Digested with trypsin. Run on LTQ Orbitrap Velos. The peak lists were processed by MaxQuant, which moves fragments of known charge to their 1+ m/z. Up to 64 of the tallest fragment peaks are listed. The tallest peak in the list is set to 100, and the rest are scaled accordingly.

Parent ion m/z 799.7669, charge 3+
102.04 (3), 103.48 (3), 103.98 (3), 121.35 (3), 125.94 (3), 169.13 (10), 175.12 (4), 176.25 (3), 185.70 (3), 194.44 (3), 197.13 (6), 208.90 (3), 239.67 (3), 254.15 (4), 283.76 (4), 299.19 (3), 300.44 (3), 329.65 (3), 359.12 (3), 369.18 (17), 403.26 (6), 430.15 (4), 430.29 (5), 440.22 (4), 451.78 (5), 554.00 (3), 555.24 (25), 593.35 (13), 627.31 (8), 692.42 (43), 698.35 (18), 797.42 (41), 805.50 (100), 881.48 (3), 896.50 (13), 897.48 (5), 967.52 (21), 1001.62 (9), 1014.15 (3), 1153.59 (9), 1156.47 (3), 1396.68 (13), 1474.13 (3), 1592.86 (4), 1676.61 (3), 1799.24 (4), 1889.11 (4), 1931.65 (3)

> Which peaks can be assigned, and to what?
169.13: PV-CO internal
175.12: y1
197.13: PV internal
254.15: PVG internal
359.12: GDAD internal
369.18: PVGD internal
430.29: b2
555.24: PVGDAD internal
593.35: b3
627.31: y5
692.42: b4
698.35: y6
797.42: y7
805.50: b5
967.52: y9
1001.62: b7
1153.59: y11
1396.68: y14

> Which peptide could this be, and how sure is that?
(tmt)-TVYVLPVGDADAAVVATTSYR
Probability: 0.99
Other candidates: -

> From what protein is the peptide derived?
MAP6 domain-containing protein 1 (Map6d1, Q14BB9), residues 107 to 127.

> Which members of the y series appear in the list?
y1, y5, y6, y7, y9, y11 and y14.

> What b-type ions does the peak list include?
b2, b3, b4, b5 and b7.